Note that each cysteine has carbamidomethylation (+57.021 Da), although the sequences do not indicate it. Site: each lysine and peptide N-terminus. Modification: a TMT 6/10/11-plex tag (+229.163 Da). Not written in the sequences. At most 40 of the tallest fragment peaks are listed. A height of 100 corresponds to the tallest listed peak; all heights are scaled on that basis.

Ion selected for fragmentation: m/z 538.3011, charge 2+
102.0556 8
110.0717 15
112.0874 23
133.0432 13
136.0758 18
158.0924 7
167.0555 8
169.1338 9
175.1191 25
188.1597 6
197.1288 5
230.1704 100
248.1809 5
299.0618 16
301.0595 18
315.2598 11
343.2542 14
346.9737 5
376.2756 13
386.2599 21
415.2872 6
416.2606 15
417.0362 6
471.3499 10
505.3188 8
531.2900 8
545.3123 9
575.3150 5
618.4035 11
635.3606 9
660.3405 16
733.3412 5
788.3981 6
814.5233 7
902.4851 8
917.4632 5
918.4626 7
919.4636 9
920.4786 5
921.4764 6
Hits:
1. ISDDQLR [almost certain, 98%]
Modifications: only the fixed ones; Formula: C42[13C]4H79N12[15N]O16; Share of listed intensity explained: 48%; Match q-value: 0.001; Organism: Felis catus; Measured neutral mass: 1074.588 Da; Residues the ladder does not order: S2-D3
Peak labels:
102.0556 8 n/a
110.0717 15 n/a
112.0874 23 imm. R-NH3
133.0432 13 n/a
136.0758 18 n/a
158.0924 7 y1-NH3
167.0555 8 n/a
169.1338 9 n/a
175.1191 25 y1
188.1597 6 n/a
197.1288 5 n/a
230.1704 100 intact tag
248.1809 5 n/a
299.0618 16 n/a
301.0595 18 n/a
315.2598 11 a1
343.2542 14 b1
346.9737 5 n/a
376.2756 13 n/a
386.2599 21 n/a
415.2872 6 n/a
416.2606 15 y3
417.0362 6 n/a
471.3499 10 n/a
505.3188 8 n/a
531.2900 8 y4
545.3123 9 b3
575.3150 5 n/a
618.4035 11 n/a
635.3606 9 n/a
660.3405 16 b4
733.3412 5 y6
788.3981 6 b5
814.5233 7 n/a
902.4851 8 n/a
917.4632 5 n/a
918.4626 7 n/a
919.4636 9 n/a
920.4786 5 n/a
921.4764 6 n/a

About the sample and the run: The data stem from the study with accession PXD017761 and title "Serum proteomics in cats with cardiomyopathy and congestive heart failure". The sample comes from Felis catus. Experimental condition: material: serum. Proteins were subjected to digestion with trypsin. Spectra were acquired on Q Exactive.